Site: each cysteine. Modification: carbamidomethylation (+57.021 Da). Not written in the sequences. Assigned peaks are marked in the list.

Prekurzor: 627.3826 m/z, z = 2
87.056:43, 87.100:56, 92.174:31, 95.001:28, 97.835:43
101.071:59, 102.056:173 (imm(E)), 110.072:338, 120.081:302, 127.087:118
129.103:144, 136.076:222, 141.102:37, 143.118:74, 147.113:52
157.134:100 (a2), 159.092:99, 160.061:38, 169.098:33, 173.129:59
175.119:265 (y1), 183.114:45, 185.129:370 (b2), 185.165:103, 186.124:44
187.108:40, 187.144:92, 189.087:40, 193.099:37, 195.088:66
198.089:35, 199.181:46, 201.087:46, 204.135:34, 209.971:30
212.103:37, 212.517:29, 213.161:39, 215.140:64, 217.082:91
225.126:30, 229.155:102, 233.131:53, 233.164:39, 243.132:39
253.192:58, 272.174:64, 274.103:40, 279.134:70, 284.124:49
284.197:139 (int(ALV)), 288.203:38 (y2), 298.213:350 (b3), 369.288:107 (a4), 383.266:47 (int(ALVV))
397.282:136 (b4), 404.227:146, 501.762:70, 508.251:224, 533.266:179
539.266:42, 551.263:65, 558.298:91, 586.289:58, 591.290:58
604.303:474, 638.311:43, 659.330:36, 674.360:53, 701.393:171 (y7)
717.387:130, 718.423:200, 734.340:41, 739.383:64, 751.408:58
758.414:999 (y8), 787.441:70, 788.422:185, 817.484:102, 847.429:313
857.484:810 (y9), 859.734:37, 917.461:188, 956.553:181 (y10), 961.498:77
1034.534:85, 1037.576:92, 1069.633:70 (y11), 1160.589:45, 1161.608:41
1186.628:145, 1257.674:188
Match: LALVVGGGEVALR
Assignment confidence: 99%
Not ruled out: none close
Formula: C56H100N16O16; Precursor error: +0.3 ppm; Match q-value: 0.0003; Organism: Pseudomonas aeruginosa; Neutral mass: 1252.751 Da

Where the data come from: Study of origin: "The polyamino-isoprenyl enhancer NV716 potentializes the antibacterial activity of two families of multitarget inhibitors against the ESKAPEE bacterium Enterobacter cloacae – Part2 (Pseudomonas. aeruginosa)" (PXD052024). organism=Pseudomonas aeruginosa BWHPSA046. Recorded for this sample: strain: PAO1; material: total cell lysate; extract: streptavidin enrichment of desthiobiotin-clicked proteins. The peptides come from proteins digested with trypsin. The experiment used Q Exactive Plus as its mass spectrometer. These are deconvoluted peaks, so an ion of higher charge, the precursor included, can appear at its 1+ m/z.